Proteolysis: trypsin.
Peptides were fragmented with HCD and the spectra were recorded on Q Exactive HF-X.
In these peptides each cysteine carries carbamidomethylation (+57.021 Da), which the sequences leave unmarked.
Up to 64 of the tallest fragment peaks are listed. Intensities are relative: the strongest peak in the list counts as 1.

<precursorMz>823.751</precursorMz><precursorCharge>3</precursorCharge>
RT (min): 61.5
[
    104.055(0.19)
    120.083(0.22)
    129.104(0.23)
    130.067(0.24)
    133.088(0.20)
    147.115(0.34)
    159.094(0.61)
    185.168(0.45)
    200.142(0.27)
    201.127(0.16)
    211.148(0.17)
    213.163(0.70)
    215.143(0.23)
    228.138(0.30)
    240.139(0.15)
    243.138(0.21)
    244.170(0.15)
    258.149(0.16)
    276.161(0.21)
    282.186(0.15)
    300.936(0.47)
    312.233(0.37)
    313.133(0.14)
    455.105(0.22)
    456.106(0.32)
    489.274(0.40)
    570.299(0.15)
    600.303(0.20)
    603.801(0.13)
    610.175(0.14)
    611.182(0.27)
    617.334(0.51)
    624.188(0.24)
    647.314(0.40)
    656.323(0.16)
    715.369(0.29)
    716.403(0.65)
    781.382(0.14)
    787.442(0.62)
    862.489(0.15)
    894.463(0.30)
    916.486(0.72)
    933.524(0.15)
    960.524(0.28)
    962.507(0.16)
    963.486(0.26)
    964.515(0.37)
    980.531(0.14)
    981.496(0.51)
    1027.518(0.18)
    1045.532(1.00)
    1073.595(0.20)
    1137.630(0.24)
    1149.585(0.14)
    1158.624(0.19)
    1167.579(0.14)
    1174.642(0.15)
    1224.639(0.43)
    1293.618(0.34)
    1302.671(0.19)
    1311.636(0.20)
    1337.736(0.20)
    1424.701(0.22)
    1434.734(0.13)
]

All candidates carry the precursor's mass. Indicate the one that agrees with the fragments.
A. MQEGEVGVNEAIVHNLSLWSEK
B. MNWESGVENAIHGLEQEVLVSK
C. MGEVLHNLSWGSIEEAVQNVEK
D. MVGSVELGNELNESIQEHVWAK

C - MGEVLHNLSWGSIEEAVQNVEK.

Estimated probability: 99%
Explained peaks: 1045.532 -> y9; 916.486 -> y8; 213.163 -> internal VL; 716.403 -> y6; 787.442 -> y7; 159.094 -> Imm-W; 617.334 -> y5; 981.496 -> b9; 185.168 -> internal VL-CO; 489.274 -> y4; 647.314 -> b12-H2O++; 147.115 -> y1; 1293.618 -> b12-H2O; 228.138 -> internal NL; 894.463 -> b8; 200.142 -> internal NL-CO; 963.486 -> b9-H2O; 129.104 -> y1-H2O; 215.143 -> internal IE-CO; 243.138 -> internal IE; 276.161 -> y2; 1311.636 -> b12; 600.303 -> y5-NH3; 1158.624 -> y10; 104.055 -> Imm-M; 1302.671 -> y12; 1027.518 -> y9-H2O; 656.323 -> b12++; 201.127 -> internal LS; 258.149 -> y2-H2O; 781.382 -> b7; 1167.579 -> b10; 603.801 -> b11-H2O++